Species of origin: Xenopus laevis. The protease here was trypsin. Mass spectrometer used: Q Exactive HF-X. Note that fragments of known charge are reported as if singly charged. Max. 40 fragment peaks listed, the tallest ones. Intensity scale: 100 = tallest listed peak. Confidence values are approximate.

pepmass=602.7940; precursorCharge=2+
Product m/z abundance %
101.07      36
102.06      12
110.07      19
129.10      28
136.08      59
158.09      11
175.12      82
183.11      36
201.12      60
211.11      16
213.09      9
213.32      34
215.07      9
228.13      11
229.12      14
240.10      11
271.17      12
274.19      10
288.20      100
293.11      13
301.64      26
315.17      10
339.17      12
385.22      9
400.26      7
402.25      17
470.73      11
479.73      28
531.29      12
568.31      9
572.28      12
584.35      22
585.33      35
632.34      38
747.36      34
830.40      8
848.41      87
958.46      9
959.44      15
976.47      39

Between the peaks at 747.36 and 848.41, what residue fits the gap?
A gap of 101.05 fits threonine (T), residue mass 101.05.

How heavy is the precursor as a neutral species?
M = (m/z − 1.00728) × 2 = 1203.573 Da.

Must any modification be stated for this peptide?
No, there is none to report.

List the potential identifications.
EVQTDTEQVR, secure

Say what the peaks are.
101.07 imm Q; 102.06 a1; 158.09 y1-NH3; 175.12 y1; 201.12 a2; 211.11 b2-H2O; 228.13 VQ internal; 229.12 b2; 274.19 y2; 339.17 b3-H2O; 385.22 y3-NH3; 402.25 y3; 479.73 y8-H2O 2+; 531.29 y4; 632.34 y5; 747.36 y6; 830.40 y7-H2O; 848.41 y7; 958.46 y8-H2O; 959.44 y8-NH3; 976.47 y8

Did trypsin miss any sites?
No.

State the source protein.
Glycine-rich cell wall structural protein 1.8-like (LOC121396197, A0A8J1LDS6), residues 386 to 395.